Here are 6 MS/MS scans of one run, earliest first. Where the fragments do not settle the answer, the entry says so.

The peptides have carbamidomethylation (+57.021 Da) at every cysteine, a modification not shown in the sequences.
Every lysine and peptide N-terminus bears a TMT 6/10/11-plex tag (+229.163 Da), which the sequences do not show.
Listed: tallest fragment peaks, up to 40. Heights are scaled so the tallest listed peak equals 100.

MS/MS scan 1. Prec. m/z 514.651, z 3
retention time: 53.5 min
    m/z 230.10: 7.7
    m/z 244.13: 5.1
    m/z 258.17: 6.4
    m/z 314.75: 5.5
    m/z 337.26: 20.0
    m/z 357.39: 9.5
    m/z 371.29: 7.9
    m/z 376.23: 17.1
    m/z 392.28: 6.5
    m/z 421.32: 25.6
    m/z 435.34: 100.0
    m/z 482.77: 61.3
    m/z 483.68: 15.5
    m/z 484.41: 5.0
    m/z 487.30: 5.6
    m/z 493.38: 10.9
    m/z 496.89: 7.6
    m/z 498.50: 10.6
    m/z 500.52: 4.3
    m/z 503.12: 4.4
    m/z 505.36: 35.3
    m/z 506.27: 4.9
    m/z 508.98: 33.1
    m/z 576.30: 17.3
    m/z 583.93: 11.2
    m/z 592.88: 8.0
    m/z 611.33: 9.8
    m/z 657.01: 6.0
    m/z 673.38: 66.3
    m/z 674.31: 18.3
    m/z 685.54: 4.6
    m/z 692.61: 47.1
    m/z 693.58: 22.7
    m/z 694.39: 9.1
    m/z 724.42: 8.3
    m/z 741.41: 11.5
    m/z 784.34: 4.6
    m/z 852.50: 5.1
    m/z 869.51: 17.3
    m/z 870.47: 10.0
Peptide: REIIQPAEK - 0.99
Explained peaks: b2^2 = 258.17, b3^2 = 314.75, y4^2 = 337.26, b4^2 = 371.29, y1 = 376.23, y5-H2O^2 = 392.28, b5^2 = 435.34, y2 = 505.36, y2+i = 506.27, p-H2O^3 = 508.98, y3 = 576.30, b8^2 = 583.93, b3-NH3 = 611.33, y4 = 673.38, y4+i = 674.31, b4-NH3 = 724.42, b4 = 741.41, b5-NH3 = 852.50, b5 = 869.51, b5+i = 870.47

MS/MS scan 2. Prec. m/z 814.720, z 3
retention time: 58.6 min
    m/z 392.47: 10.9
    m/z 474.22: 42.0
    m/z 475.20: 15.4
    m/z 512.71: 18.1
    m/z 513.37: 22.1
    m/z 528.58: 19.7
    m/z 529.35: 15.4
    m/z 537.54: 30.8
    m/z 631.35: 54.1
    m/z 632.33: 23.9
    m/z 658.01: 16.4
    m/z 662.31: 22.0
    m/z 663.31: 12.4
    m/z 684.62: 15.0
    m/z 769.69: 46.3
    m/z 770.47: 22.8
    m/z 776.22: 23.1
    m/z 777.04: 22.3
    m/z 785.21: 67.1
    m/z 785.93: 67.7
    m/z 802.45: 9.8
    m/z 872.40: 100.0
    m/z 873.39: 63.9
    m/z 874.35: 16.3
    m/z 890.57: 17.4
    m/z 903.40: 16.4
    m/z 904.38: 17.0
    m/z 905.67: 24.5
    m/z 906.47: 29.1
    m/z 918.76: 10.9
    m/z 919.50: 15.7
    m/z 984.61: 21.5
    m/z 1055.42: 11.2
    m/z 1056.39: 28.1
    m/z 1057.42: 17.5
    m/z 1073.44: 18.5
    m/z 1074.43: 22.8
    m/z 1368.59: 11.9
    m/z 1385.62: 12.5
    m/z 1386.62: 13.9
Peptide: GDTGAP[Oxidation]GAP[Oxidation]GSQGAPGLQGMP[Oxidation]GER - 0.25; GDTGAP[Oxidation]GAPGSQGAP[Oxidation]GLQGMP[Oxidation]GER - 0.10
Explained peaks for the first candidate: y4 = 474.22, y4+i = 475.20, b5 = 631.35, b5+i = 632.33, b13^2 = 658.01, y6 = 662.31, y6+i = 663.31, y16^2 = 785.93, b8 = 872.40, b8+i = 873.39, y8 = 903.40, y19^2 = 906.47, b19^2 = 919.50, b14-NH3 = 1368.59, b14 = 1385.62

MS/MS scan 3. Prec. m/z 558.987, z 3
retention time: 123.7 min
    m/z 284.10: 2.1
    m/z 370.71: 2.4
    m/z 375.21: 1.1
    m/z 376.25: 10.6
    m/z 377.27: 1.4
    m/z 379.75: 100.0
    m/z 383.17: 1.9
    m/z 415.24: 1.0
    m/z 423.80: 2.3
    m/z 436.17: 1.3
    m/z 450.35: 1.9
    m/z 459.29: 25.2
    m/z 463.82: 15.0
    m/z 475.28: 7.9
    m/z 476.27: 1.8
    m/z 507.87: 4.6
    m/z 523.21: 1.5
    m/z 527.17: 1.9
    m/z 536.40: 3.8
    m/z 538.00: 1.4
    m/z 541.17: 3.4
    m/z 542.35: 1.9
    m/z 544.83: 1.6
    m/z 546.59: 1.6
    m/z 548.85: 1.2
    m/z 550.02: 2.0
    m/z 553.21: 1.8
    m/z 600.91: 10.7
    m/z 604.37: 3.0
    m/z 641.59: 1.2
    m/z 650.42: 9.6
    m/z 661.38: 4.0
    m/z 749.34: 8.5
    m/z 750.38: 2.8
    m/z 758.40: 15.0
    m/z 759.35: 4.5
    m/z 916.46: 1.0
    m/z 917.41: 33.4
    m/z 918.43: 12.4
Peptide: VTW[Trp->Kynurenin]EPAPGEVK - 0.85
Explained peaks: y5-H2O^2 = 370.71, y1 = 376.25, y1+i = 377.27, y5^2 = 379.75, b5^2 = 423.80, b6^2 = 459.29, y7^2 = 463.82, y2 = 475.28, y2+i = 476.27, b7^2 = 507.87, b8^2 = 536.40, b9^2 = 600.91, y3 = 604.37, b10^2 = 650.42, y4 = 661.38, b4 = 749.34, b4+i = 750.38, y5 = 758.40, y5+i = 759.35, b6 = 917.41, b6+i = 918.43

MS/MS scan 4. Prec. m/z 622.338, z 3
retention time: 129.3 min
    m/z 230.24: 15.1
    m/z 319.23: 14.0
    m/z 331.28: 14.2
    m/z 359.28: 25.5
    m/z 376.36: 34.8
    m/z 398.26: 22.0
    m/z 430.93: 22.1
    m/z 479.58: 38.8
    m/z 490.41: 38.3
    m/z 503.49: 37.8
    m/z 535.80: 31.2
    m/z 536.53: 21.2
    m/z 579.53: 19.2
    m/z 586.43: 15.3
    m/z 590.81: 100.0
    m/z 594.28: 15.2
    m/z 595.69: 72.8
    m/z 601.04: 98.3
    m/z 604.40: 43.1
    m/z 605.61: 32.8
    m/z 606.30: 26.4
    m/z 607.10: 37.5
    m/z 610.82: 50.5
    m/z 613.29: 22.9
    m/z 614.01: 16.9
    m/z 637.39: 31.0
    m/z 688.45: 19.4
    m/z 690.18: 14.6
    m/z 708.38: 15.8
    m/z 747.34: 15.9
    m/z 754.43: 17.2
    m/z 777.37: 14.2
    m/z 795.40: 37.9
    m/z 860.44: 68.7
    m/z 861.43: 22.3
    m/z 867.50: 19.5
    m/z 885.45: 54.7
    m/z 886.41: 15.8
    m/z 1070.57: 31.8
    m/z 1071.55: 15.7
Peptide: QNGW[Dioxidation]LPISAM[Oxidation]NK - 0.85
Explained peaks: y3^2 = 319.23, y1-NH3 = 359.28, y1 = 376.36, y5^2 = 398.26, b5^2 = 430.93, b6^2 = 479.58, y2 = 490.41, y7^2 = 503.49, b7^2 = 535.80, b8^2 = 579.53, b9-H2O^2 or b9-NH3^2 = 606.30, y3 = 637.39, b10^2 or y10-H2O^2 = 688.45, y4 = 708.38, b4 = 747.34, y11^2 = 754.43, y5-H2O = 777.37, y5 = 795.40, b5 = 860.44, b5+i = 861.43, b7 = 1070.57, b7+i = 1071.55

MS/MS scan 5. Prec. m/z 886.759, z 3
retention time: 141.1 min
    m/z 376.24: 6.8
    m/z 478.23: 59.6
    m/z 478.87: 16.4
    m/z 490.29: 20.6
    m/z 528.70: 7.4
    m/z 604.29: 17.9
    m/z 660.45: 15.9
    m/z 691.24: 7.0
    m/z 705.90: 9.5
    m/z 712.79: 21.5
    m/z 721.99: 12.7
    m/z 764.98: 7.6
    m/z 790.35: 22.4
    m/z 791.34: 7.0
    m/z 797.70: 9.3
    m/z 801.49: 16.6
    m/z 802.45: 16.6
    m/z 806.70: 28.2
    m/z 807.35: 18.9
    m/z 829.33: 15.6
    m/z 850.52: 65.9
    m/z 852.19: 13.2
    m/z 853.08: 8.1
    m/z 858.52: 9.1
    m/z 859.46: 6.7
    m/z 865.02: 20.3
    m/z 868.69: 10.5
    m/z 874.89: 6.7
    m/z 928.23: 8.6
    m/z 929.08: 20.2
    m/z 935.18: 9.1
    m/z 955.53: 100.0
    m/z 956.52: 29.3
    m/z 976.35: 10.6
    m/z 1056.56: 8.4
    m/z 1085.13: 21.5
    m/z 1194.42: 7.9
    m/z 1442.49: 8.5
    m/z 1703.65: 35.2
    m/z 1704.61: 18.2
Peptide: CDVSVGEW[Dioxidation]TM[Oxidation]CTPPTGINK - 0.90
Explained peaks: y1 = 376.24, y7^2 = 478.23, y2 = 490.29, y8^2 = 528.70, b3 = 604.29, y4 = 660.45, b4 = 691.24, b10-H2O^2 = 712.79, b10^2 = 721.99, b5 = 790.35, b5+i = 791.34, b6-H2O = 829.33, b12^2 = 852.19, y6 = 858.52, y14^2 = 935.18, y7 = 955.53, y7+i = 956.52, b7 = 976.35, y8 = 1056.56, b17^2 = 1085.13, b8 = 1194.42, b10 = 1442.49, b12 = 1703.65, b12+i = 1704.61

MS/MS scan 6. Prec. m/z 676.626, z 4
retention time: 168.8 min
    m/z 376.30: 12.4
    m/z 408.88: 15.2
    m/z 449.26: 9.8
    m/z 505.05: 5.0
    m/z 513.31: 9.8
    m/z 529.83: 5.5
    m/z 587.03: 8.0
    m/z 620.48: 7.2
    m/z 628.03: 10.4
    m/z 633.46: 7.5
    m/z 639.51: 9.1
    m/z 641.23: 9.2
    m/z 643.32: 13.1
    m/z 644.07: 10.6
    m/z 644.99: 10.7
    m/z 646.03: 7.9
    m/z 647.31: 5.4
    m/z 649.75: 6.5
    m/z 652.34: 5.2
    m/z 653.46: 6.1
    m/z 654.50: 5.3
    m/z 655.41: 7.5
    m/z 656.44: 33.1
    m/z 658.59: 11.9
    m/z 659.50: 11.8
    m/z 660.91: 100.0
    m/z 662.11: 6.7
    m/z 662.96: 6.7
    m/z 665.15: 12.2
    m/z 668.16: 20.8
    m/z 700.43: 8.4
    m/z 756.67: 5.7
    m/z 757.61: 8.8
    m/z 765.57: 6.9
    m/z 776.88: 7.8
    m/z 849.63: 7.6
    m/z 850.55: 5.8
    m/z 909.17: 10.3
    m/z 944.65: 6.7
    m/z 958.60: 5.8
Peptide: KNDIENILNW[Trp->Kynurenin]NVM[Oxidation]QHK - 0.85
Explained peaks: y1 = 376.30, b3^2 = 408.88, y2 = 513.31, b5^2 = 529.83, y3 = 641.23, b7^2 = 643.32, y8^2 = 653.46, b11^2 = 909.17, y13^2 = 944.65, b12^2 = 958.60

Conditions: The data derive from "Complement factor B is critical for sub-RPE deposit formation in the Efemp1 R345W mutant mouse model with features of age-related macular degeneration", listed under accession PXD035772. Organism(s): Mus musculus. Proteins were digested with trypsin. Instrument: Orbitrap Fusion Lumos (fragmentation by CID). Fragment masses are of low resolution, good to about 0.5 m/z.